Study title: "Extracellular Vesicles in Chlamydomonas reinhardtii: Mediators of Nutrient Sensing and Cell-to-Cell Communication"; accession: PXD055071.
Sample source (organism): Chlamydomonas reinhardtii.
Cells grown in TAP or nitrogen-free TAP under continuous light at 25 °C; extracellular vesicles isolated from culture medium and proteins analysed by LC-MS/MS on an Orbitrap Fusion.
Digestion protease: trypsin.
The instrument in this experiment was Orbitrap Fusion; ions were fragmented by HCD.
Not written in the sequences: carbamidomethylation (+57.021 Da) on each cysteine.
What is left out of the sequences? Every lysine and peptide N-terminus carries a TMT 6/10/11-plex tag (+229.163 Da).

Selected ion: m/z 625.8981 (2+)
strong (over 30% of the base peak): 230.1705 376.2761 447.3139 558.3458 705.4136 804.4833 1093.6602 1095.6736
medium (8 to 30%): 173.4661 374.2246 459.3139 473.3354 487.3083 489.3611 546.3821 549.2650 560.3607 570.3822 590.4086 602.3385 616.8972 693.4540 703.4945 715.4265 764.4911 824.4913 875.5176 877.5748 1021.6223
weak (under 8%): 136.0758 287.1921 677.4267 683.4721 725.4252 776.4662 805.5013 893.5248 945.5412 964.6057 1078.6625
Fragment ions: y1 +K 376.2761; y2 +A 447.3139; y3 +V 546.3821; y4 +F 693.4540; y5 +A 764.4911; y6 +L 877.5748; y7 +S 964.6057; b1 +G 287.1921; b2 +S 374.2246; b3 +L 487.3083; b4 +A 558.3458; b5 +F 705.4136; b6 +V 804.4833; b7 +A 875.5176; a3 459.3139; precursor-H2O 2+ 616.8972; intact tag 230.1705
Peptide: GSLAFVAK 0.99
Molecular formula: C53[13C]8H101N11[15N]2O14
Calculated mass: 1249.7800 Da
Error: +1.3 ppm
Explained intensity: 51%
Bond coverage: 7 of 7
Neutral mass: 1249.782 Da
Order not shown by the fragments: none